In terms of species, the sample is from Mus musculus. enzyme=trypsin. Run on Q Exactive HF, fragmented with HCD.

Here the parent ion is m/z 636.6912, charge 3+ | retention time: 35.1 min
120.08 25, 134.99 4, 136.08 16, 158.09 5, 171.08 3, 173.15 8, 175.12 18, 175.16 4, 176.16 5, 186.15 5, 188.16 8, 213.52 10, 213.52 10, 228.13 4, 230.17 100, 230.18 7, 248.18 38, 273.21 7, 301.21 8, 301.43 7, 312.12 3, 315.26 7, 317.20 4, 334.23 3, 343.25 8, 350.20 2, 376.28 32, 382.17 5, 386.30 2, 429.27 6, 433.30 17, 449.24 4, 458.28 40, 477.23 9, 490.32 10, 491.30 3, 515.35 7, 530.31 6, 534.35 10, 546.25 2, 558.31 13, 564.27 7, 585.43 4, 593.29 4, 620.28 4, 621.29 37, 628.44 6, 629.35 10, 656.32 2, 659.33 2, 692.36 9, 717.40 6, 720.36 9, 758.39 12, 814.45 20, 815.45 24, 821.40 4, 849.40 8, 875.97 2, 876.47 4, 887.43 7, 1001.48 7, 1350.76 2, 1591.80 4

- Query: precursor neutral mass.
  1907.052 Da, i.e. (m/z − 1.00728) × 3.

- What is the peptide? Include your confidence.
  (tmt)-AQEAEENYVIK(tmt)R
Est. probability: 99%
Close rivals: none found

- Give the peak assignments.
  y1 +R = 175.12; y9 = 1350.76; b1 +(tmt)-A = 301.21; b2 +Q = 429.27; b3 +E = 558.31; b4 +A = 629.35; b5 +E = 758.39; b6 +E = 887.43; b7 +N = 1001.48; y1-NH3 = 158.09; y2-NH3 = 515.35; y3-NH3 = 628.44; a1 = 273.21; a3 = 530.31; imm. Y = 136.08; whole tag = 230.17